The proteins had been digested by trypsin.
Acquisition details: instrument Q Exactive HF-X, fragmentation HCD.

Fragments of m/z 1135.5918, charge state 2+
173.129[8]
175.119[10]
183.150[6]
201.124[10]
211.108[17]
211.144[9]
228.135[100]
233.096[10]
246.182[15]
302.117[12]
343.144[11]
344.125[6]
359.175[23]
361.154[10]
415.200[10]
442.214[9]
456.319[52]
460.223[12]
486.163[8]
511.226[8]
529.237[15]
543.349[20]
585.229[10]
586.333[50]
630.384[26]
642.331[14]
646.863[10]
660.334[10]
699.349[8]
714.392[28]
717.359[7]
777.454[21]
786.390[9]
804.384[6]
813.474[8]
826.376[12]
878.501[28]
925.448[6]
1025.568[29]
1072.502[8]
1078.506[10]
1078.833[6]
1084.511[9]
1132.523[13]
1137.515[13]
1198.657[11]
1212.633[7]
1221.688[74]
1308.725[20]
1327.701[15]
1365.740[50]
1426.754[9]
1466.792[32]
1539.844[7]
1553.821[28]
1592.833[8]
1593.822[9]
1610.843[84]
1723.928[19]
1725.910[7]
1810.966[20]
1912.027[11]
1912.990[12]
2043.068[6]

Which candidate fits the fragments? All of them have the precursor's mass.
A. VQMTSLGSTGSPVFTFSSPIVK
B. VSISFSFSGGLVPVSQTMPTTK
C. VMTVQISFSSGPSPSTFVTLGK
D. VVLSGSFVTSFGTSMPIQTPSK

A fits best. Looking at matched b and y ions, we get 23 for A, 1 for B, 0 for C and 0 for D.

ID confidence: very high
Peak labels: 173.129 (int. SL-CO) | 183.150 (int. PI-CO) | 201.124 (int. SL) | 211.108 (b2-NH3) | 211.144 (int. PI) | 228.135 (b2) | 233.096 (int. MT) | 246.182 (y2) | 343.144 (int. QMT-H2O) | 359.175 (b3) | 361.154 (int. QMT) | 442.214 (b4-H2O) | 456.319 (y4) | 460.223 (b4) | 543.349 (y5) | 630.384 (y6) | 642.331 (b6-H2O) | 660.334 (b6) | 699.349 (b7-H2O) | 717.359 (b7) | 777.454 (y7) | 786.390 (b8-H2O) | 804.384 (b8) | 878.501 (y8) | 1025.568 (y9) | 1221.688 (y11) | 1308.725 (y12) | 1365.740 (y13) | 1466.792 (y14) | 1553.821 (y15) | 1592.833 (y16-H2O) | 1593.822 (y16-NH3) | 1610.843 (y16) | 1723.928 (y17) | 1810.966 (y18) | 1912.027 (y19) | 2043.068 (y20)